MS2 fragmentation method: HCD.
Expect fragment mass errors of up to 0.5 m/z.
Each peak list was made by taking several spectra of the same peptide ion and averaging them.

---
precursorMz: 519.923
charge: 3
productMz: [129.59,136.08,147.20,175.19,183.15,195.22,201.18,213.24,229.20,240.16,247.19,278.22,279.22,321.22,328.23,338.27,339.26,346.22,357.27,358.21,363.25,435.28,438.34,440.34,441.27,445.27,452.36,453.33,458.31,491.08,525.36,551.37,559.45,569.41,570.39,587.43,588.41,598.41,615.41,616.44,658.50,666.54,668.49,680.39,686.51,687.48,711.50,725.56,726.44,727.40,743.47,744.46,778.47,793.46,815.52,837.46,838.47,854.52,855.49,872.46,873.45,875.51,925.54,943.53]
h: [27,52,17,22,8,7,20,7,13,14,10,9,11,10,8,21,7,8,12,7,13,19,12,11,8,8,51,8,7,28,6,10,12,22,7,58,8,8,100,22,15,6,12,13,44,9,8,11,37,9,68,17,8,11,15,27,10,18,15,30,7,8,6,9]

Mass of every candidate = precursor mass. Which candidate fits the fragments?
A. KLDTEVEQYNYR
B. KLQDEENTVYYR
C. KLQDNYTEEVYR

A fits best.

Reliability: 99%
Identified fragments:
* 136.08 = immonium Y
* 175.19 = y1
* 321.22 = y2-NH3
* 338.27 = y2
* 357.27 = b3
* 435.28 = y3-NH3
* 440.34 = b4-H2O
* 452.36 = y3
* 453.33 = y3 iso1
* 458.31 = b4
* 559.45 = a5
* 569.41 = b5-H2O
* 587.43 = b5
* 588.41 = b5 iso1
* 598.41 = y4-NH3
* 615.41 = y4
* 616.44 = y4 iso1
* 668.49 = b6-H2O
* 686.51 = b6
* 687.48 = b6 iso1
* 726.44 = y5-NH3
* 727.40 = y5-NH3 iso1
* 743.47 = y5
* 744.46 = y5 iso1
* 815.52 = b7
* 854.52 = y6-H2O
* 872.46 = y6
* 873.45 = y6 iso1
* 925.54 = b8-H2O
* 943.53 = b8